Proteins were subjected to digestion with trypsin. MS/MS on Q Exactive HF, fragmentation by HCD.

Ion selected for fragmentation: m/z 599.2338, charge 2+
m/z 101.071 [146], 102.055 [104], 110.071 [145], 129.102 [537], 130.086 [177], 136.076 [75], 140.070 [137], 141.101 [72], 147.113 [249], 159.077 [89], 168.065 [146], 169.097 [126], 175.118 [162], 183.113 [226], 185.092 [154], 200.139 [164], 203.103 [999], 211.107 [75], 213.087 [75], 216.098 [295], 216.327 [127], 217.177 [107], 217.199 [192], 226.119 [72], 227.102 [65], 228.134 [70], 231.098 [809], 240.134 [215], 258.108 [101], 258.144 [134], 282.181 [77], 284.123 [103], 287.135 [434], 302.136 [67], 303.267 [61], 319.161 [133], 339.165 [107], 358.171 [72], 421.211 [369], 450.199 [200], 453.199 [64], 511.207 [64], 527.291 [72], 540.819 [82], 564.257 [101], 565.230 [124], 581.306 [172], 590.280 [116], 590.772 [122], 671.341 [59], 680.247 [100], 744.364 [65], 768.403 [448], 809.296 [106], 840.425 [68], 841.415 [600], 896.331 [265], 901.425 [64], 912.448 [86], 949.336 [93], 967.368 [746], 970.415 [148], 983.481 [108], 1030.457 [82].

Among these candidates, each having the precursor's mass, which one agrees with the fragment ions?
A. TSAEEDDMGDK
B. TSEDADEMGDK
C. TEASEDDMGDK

Answer C: TEASEDDMGDK. b and y ions with a match: 6 for A, 3 for B and 10 for C.

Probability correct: 99%
Peak assignments:
203.10 a2
231.10 b2
967.37 y9
129.10 y1-H2O
896.33 y8
147.11 y1
450.20 y4
130.09 y1-NH3
319.16 y3
565.23 y5
809.30 y7
102.06 E immonium
284.12 b3-H2O
680.25 y6
213.09 b2-H2O
302.14 b3